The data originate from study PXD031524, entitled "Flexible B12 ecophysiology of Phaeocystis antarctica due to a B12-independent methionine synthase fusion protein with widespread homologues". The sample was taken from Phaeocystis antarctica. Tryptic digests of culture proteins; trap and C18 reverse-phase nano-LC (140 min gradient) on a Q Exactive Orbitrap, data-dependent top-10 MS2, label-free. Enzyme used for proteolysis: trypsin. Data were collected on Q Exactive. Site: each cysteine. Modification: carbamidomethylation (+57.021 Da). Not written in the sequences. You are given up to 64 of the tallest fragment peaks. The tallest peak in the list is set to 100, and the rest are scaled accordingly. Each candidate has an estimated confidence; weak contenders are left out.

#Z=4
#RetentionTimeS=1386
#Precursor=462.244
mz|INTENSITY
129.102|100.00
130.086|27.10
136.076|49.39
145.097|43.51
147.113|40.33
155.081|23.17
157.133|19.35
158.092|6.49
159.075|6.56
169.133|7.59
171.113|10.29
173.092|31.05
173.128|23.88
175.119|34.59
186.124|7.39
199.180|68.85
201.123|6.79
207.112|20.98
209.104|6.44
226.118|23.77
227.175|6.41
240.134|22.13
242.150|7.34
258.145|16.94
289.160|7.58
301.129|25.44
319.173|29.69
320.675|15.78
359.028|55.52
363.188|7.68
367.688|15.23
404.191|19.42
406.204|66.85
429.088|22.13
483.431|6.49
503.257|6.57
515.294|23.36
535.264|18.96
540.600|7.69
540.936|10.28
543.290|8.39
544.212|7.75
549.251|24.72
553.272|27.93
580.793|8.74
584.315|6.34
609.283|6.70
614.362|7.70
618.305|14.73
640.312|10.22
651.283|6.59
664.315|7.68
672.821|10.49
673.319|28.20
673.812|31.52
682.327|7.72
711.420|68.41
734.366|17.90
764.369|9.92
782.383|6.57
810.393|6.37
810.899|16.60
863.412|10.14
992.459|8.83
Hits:
#1 IIGSIQNKEEGKGESEK, probability 0.90
Molecular formula: C77H132N22O30
Calculated monoisotopic mass: 1844.9480 Da
Precursor neutral mass: 1844.947 Da
Annotation: y1+ = 147.113; y3+ = 363.188; y5+ = 549.251; y7+ = 734.366; y7++ = 367.688; y8+ = 863.412; y9+ = 992.459; y15++ = 810.393; y15+++ = 540.600; b2+ = 227.175; y1-H2O+ = 129.102; y1-NH3+ = 130.086; y2-H2O+ = 258.145; y3-H2O++ = 173.092; y11-NH3++ = 609.283; y12-H2O++ = 672.821; y12-NH3++ = 673.319; a2+ = 199.180; y15+++ iso1 = 540.936